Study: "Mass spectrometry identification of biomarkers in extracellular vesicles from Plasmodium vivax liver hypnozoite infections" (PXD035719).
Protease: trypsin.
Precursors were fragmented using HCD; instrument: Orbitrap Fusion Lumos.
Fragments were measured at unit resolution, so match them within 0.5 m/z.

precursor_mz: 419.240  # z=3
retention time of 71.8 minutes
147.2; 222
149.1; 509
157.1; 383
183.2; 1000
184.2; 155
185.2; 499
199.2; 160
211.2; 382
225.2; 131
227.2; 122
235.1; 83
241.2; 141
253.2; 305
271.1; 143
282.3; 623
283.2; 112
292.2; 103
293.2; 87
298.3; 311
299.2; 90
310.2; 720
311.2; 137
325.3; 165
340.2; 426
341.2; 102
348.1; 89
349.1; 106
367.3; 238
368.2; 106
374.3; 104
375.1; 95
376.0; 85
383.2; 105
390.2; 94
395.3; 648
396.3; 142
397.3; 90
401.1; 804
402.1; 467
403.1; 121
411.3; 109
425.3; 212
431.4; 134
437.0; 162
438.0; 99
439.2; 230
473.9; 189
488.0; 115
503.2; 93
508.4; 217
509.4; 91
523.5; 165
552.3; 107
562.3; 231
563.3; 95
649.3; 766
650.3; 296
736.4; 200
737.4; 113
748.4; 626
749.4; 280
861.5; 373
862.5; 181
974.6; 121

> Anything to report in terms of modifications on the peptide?
No, nothing to report.

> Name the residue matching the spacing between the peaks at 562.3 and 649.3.
With a residue mass of 87.0, serine (S) matches the gap of 87.0.

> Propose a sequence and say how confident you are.
PLALIVSHDYK
ID confidence: firm, 99%
Could also be: none found

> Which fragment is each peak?
147.2 -> y1, 183.2 -> a2, 211.2 -> b2, 282.3 -> b3, 292.2 -> y2-H2O, 310.2 -> y2, 325.3 -> y5(2+), 348.1 -> b7(2+), 367.3 -> a4, 395.3 -> b4, 396.3 -> b4+i, 425.3 -> y3, 431.4 -> y7(2+), 473.9 -> b9(2+), 488.0 -> y8(2+), 508.4 -> b5, 509.4 -> b5+i, 523.5 -> y9(2+), 562.3 -> y4, 563.3 -> y4+i, 649.3 -> y5, 650.3 -> y5+i, 748.4 -> y6, 749.4 -> y6+i, 861.5 -> y7, 862.5 -> y7+i, 974.6 -> y8

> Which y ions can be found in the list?
y1, y2, y3, y4, y5, y6, y7, y8 and y9.

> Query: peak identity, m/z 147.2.
m/z 147.2 represents y1, namely the last residue (K), charge 1+.

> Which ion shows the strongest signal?
m/z 183.2 corresponds to a2, i.e. the first 2 residues (PL), charge 1+, minus CO.